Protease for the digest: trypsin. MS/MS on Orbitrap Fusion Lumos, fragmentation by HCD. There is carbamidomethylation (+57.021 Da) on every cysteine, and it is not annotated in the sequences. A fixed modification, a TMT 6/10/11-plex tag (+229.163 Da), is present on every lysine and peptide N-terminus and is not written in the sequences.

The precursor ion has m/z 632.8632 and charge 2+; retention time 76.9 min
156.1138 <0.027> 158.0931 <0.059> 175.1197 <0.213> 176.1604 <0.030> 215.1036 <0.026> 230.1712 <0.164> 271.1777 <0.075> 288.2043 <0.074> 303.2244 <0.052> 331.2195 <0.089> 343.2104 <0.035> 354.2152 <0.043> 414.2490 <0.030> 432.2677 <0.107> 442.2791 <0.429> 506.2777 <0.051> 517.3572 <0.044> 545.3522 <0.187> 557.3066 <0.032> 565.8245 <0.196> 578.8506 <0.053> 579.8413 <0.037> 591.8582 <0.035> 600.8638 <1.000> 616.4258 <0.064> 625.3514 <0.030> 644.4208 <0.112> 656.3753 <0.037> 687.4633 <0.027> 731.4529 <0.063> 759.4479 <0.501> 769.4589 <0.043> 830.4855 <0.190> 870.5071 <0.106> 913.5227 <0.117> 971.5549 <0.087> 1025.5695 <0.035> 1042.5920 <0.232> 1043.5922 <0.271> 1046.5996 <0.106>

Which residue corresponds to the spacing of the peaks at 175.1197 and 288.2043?
The match is leucine or isoleucine (L/I): gap 113.0846, residue mass 113.0841.

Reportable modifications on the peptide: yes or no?
Yes, oxidation on M7.

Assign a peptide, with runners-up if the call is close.
TTLVDAM[Oxidation]LR
Probability correct: 99%
Alternative assignments: -

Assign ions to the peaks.
* 175.12 = y1
* 288.20 = y2
* 506.28 = y4
* 331.22 = b1
* 432.27 = b2
* 545.35 = b3
* 644.42 = b4
* 759.45 = b5
* 830.49 = b6
* 158.09 = y1-NH3
* 271.18 = y2-NH3
* 442.28 = y4-CH4SO
* 557.31 = y5-CH4SO
* 656.38 = y6-CH4SO
* 769.46 = y7-CH4SO
* 870.51 = y8-CH4SO
* 913.52 = b7-CH4SO
* 303.22 = a1
* 517.36 = a3
* 616.43 = a4
* 731.45 = a5
* 600.86 = p-CH4SO++
* 230.17 = whole tag